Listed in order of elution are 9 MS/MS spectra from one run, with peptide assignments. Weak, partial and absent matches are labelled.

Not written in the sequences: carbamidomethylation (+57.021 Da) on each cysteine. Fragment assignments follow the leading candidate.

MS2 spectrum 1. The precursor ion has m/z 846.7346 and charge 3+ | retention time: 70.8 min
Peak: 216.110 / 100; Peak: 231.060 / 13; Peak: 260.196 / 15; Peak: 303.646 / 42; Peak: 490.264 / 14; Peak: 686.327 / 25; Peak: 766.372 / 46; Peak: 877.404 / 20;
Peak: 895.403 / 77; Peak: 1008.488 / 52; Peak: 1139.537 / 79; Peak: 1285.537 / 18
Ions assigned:
1139.537: y9
895.403: y7
1008.488: y8
766.372: y6
686.327: b6
877.404: y7-H2O
1285.537: b13
260.196: y2
231.060: b2
Match: DDVKEVGNGQEGGLMIENYNDIK at M+1, probability 0.85
Calculated monoisotopic mass: 2536.1751 Da
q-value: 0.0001
Residues whose order the peaks leave open: V3-V6, G7-G13, N18-D21, I22-K23

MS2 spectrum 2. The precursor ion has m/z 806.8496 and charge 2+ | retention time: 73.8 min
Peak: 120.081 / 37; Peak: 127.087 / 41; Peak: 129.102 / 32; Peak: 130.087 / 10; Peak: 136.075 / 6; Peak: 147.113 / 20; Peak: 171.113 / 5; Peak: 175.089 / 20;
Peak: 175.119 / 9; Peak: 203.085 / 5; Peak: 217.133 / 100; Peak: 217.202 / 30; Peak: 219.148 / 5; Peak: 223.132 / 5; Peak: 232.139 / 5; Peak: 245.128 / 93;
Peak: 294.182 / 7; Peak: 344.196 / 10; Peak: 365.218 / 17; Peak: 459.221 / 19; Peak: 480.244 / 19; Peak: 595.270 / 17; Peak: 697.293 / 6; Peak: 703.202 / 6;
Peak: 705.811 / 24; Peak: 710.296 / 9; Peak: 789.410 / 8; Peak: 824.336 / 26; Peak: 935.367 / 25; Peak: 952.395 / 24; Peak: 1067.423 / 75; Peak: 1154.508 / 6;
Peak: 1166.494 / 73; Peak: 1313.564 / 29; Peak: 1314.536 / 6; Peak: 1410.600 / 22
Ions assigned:
217.133: internal PF-CO
245.128: internal PF
1067.423: y9
1166.494: y10
120.081: Imm-F
129.102: y1-H2O
1313.564: y11
824.336: y7
935.367: y8-NH3
952.395: y8
705.811: y12++
1410.600: y12
175.089: a2
147.113: y1
480.244: y4
459.221: internal PFVN[Deamidated]
365.218: y3
595.270: y5
344.196: internal PFV
130.087: y1-NH3
710.296: y6
294.182: y2
697.293: y12-NH3++
203.085: b2
Match: AMPFVN[Deamidated]QNDDDAFK, probability 0.98
Calculated monoisotopic mass: 1611.6875 Da
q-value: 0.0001
Residues whose order the peaks leave open: A1-M2

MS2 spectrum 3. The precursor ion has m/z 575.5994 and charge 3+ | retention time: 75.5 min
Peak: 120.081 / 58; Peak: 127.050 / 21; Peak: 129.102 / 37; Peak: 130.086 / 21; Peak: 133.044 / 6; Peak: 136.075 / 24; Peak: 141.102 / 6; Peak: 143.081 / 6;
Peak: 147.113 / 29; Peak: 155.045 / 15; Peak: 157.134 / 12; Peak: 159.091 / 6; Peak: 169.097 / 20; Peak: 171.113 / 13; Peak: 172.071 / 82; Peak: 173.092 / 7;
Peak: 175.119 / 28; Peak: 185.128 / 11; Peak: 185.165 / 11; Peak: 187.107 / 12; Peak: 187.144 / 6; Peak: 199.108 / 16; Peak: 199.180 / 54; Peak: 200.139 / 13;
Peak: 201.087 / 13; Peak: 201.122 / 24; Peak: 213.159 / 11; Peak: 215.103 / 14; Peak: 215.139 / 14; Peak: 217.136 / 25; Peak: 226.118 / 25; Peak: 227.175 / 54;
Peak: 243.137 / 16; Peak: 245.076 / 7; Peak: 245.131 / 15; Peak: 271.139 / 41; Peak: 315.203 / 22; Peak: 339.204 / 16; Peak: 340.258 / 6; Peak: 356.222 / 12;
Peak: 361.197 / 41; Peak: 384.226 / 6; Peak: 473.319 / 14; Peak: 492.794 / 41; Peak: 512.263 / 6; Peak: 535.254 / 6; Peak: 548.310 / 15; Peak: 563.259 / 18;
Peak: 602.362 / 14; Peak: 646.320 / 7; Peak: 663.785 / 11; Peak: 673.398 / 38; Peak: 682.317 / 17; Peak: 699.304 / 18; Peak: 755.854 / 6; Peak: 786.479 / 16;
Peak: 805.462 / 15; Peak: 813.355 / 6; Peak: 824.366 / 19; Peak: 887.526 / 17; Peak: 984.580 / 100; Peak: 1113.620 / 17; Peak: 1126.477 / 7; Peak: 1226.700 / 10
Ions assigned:
129.102: y1-H2O
147.113: y1
130.086: y1-NH3
699.304: y12++
243.137: y4-H2O++
215.103: b2
187.107: a2
663.785: y11++
1126.477: y9
813.355: y14++
755.854: y13++
Match: VDLAAEDEDIENLEK and a sodium ion in place of a proton (+21.982 Da), position not fixed by the fragments, probability 0.40

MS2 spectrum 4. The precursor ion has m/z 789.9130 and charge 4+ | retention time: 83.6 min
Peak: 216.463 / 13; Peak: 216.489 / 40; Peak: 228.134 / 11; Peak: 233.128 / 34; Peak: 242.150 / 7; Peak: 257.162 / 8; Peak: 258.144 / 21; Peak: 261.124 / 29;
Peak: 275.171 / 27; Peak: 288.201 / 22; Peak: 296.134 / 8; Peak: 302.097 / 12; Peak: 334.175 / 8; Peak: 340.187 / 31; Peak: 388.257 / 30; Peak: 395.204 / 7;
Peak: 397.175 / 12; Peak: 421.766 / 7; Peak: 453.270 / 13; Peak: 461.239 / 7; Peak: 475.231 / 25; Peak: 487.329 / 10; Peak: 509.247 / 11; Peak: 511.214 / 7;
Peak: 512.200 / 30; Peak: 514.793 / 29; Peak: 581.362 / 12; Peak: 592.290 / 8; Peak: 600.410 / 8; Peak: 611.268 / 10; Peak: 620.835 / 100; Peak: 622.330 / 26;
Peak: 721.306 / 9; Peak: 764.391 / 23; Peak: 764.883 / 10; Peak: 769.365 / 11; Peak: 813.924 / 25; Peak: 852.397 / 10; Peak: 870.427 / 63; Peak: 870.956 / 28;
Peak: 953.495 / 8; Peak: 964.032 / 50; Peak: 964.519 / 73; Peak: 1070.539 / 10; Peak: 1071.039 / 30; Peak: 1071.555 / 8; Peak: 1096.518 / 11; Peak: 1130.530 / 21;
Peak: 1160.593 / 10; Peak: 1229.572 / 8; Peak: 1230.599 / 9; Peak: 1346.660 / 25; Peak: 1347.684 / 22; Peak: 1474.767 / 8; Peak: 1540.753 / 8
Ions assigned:
870.427: b8
964.032: y18++
340.187: internal PLE
388.257: y3
275.171: y2
622.330: b6
1346.660: y13
475.231: b9-H2O++
258.144: y2-NH3
1130.530: b10
453.270: internal PLEL
581.362: internal PLELK
302.097: internal EGD
769.365: b7
509.247: b5
1160.593: y11
487.329: y4
852.397: b8-H2O
1474.767: y14
257.162: y2-H2O
296.134: b3
600.410: y5
395.204: b4
461.239: internal TPYV
Match: ASHVNIM[Oxidation]TPYVPLELKGEGDEATSLVIQK at M+1, probability 0.99
Calculated monoisotopic mass: 3154.6220 Da
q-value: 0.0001
Residues whose order the peaks leave open: A1-H3, P9-Y10, P12-L15, G17-E18, G19-S24, Q28-K29

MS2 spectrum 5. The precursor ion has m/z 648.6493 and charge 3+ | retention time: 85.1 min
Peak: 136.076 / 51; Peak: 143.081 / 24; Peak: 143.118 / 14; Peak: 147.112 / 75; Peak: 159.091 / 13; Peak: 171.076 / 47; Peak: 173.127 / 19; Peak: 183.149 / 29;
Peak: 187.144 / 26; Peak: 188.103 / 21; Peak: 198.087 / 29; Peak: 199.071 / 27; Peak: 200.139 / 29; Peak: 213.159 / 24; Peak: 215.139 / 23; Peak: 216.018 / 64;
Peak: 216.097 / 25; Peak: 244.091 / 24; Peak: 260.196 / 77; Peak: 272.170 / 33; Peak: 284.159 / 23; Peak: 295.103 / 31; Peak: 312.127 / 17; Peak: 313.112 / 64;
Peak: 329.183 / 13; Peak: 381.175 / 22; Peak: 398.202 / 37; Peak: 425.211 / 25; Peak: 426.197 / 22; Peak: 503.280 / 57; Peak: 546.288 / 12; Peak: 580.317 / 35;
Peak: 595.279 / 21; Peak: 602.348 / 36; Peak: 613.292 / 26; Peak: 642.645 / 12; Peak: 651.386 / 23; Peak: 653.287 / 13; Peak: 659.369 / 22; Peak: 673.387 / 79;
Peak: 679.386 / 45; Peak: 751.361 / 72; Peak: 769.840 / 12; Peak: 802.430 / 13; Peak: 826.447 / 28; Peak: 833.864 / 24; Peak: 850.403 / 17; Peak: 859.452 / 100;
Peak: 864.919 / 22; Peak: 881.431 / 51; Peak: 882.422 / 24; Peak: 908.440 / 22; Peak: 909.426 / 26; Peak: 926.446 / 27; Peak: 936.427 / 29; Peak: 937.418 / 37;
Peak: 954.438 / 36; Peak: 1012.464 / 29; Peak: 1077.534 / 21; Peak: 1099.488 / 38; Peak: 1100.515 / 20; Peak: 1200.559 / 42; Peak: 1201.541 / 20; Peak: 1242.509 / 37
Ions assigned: no ion series assigned
Match: unidentified

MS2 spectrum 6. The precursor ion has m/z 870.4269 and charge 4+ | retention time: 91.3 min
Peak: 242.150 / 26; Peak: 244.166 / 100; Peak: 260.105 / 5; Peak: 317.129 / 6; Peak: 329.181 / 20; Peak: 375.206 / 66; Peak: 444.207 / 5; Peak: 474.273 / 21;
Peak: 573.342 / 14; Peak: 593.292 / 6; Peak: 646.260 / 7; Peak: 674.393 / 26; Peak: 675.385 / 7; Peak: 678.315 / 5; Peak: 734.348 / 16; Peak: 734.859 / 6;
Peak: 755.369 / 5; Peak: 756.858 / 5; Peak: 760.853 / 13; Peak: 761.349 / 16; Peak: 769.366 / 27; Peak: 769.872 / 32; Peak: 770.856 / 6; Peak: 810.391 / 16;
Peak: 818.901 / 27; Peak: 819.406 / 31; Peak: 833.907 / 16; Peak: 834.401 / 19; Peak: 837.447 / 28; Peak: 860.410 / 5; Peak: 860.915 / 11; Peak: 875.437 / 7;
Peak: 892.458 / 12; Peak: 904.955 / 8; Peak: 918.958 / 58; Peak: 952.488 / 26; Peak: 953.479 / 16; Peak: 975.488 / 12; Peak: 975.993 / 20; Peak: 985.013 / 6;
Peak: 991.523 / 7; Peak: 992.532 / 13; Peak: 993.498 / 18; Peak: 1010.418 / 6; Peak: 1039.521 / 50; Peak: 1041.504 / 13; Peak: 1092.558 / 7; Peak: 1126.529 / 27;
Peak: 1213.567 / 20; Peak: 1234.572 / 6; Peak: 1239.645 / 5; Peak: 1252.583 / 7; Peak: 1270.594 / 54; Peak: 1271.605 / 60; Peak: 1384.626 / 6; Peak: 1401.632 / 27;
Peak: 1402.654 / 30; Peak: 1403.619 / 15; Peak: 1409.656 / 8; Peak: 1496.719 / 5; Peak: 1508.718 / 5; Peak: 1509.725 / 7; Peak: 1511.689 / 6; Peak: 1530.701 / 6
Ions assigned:
244.166: y2
375.206: y3
1271.605: y12 13C
918.958: b17++
1270.594: y12
1039.521: y9
769.872: b14++
837.447: y7
1126.529: y10
1401.632: y13
952.488: y8
674.393: y6
242.150: internal IQ
474.273: y4
975.993: b18++ 13C
329.181: b3
1213.567: y11
734.348: b13++
833.907: b15++
761.349: b14-NH3++
573.342: y5
975.488: b18++
860.915: b16-NH3++
1509.725: y28-NH3++
646.260: b6
1252.583: y12-H2O
317.129: internal QMG
1384.626: y13-NH3
1511.689: y14-H2O
860.410: b16-H2O++
260.105: internal QM
444.207: b4
Match: TVQN[Deamidated]SDTVKNHELAQAVIQMGSSSDYTVVMPK, probability 0.95
Calculated monoisotopic mass: 3477.6756 Da
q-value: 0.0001
Residues whose order the peaks leave open: T1-Q3, S5-D6, T7-L13, A16-V17, P31-K32

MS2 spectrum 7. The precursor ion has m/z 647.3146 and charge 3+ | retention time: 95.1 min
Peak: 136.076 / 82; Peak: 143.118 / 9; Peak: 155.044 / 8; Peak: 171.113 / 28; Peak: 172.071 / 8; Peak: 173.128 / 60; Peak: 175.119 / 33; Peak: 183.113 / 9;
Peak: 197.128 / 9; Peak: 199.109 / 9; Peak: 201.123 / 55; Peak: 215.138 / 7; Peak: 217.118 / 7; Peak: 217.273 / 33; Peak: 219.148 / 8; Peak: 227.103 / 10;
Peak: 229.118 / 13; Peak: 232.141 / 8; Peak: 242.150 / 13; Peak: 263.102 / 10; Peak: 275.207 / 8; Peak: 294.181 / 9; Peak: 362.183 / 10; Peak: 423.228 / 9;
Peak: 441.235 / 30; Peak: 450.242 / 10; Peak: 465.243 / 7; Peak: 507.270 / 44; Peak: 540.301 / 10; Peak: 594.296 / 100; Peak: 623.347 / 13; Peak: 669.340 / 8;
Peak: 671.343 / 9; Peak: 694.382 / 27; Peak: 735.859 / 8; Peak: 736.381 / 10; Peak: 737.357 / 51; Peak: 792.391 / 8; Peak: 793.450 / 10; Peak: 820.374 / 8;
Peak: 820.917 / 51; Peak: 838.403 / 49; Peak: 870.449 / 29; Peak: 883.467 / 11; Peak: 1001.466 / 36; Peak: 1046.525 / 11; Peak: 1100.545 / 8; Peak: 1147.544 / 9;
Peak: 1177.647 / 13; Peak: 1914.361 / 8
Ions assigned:
594.296: y6
136.076: Imm-Y
201.123: internal EV-CO
737.357: y7
838.403: y8
507.270: y5
1001.466: y9
175.119: y1
441.235: internal PTLE
171.113: internal PT-CO
229.118: internal EV
450.242: y4
362.183: y3-NH3
540.301: internal PTLEV
199.109: internal PT
197.128: internal TL-H2O
232.141: y2
669.340: internal PTLEVE
1100.545: y10
155.044: b2-NH3
172.071: b2
217.118: y4-NH3++
465.243: b5-H2O
215.138: internal TL
Match: GNPTLEVEVYTE[Methyl]SGAFGR, probability 0.90
Calculated monoisotopic mass: 1938.9323 Da
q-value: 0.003
Residues whose order the peaks leave open: G1-N2, P3-E8, A15-F16

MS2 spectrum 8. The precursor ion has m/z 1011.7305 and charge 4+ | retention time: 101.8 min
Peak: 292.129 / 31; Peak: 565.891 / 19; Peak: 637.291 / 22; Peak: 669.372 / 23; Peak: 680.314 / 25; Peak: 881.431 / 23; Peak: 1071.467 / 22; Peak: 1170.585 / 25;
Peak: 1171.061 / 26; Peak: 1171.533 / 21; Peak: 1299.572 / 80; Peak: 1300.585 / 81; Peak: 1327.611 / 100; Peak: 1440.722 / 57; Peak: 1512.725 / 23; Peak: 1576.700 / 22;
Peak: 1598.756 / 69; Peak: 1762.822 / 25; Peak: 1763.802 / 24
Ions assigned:
1327.611: y11
1300.585: b11 13C
1299.572: b11
1598.756: y14
1440.722: y12
292.129: internal YQ
680.314: b6
881.431: y15++
669.372: y5
1071.467: b9
Match: KYSTAEYNNLDIYQINSTYYSALGDDDQKYFLAR at M+1, probability 0.50 / KYSTAEYNNLDIYQIN[Deamidated]STYYSALGDDDQKYFLAR, probability 0.10
The extra dalton could be deamidation or an isotope peak.

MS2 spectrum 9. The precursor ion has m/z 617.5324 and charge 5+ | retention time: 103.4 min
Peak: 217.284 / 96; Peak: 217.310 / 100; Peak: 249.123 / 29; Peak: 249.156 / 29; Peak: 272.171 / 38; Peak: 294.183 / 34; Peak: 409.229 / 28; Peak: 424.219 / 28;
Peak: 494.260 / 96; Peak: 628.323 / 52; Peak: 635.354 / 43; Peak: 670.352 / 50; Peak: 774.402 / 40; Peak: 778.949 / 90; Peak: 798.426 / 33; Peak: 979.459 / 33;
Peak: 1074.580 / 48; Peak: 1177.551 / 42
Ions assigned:
494.260: y4
628.323: b6
670.352: b14++
1177.551: y10
294.183: y2
979.459: y8
798.426: b8
249.123: b5-H2O++
Match: VKN[Deamidated]GDIVAVNGITGQVIINPTEDQIAEFK, probability 0.80

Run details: The sample was obtained from Streptococcus mutans serotype C. Sample details: material: cytoplasmic membrane; medium: Terleckyj defined medium; genotype: srtA deletion. Enzymatic digestion was performed using trypsin. Instrument: Q Exactive HF.